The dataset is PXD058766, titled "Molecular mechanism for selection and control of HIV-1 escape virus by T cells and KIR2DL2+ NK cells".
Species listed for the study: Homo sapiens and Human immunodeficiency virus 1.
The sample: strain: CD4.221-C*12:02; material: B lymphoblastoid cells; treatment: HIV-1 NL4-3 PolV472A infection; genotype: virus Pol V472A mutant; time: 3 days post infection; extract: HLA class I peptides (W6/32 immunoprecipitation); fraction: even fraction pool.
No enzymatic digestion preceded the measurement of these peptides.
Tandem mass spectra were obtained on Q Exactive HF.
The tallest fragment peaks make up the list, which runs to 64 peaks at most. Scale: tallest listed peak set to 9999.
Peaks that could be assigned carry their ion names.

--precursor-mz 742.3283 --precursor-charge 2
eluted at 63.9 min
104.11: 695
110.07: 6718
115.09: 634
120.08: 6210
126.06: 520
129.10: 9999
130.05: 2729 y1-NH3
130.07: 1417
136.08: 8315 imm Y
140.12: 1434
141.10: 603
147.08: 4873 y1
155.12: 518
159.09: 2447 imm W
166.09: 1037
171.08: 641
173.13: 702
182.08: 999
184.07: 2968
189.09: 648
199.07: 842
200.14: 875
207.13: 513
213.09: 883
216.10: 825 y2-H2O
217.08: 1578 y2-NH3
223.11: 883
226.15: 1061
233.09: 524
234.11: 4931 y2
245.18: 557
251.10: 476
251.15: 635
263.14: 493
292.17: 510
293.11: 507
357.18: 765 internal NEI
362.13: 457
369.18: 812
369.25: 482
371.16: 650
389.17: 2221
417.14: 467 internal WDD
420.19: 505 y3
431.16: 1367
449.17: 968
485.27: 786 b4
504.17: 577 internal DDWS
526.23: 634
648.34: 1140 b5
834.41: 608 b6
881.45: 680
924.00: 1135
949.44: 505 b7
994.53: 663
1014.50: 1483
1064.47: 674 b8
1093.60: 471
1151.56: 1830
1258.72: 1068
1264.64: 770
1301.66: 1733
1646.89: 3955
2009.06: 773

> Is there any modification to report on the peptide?
None to report.

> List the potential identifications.
#1 KNEIYWDDWSQ (0.99)
Another precursor seems to contribute: ESYSIYVYKVLKQVHPDTG (3+), giving 389.17: y4, 526.23: y5, 881.45: y8, 994.53: y9, 1093.60: y10, 1646.89: y14